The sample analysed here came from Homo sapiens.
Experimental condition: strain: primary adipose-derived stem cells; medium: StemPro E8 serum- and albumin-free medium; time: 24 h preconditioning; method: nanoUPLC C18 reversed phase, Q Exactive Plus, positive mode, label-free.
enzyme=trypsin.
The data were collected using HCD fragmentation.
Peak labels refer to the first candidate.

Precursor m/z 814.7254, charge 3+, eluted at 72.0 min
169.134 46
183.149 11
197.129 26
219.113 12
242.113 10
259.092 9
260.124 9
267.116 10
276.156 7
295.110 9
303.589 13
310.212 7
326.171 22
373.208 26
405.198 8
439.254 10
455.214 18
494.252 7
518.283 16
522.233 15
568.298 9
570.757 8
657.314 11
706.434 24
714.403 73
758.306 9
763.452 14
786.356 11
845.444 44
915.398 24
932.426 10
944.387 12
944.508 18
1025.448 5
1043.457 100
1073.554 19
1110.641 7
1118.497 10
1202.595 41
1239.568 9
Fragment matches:
- 276.156: y2
- 405.198: y3
- 518.283: y4
- 714.403: y6
- 845.444: y7
- 944.508: y8
- 1073.554: y9
- 1202.595: y10
- 494.252: b4
- 657.314: b5
- 786.356: b6
- 915.398: b7
- 1043.457: b8
- 522.233: b8++
- 570.757: b9++
- 1239.568: b10
- 1025.448: b8-H2O
- 169.134: PV-CO internal
- 197.129: PV internal
- 259.092: EE internal
- 310.212: PVL internal
- 326.171: PVE internal
- 439.254: PVLE internal
- 455.214: PVEE internal
- 568.298: PVLEE internal
Peptide call: VWAHYEEQPVEEVMPVLEEK isolated at M+1
Certainty: 90%
Mods: none
Molecular formula: C111H165N25O35S
Calculated mass: 2440.1621 Da
Organism: Homo sapiens
Order not shown by the fragments: V1-H4, P15-V16, E19-K20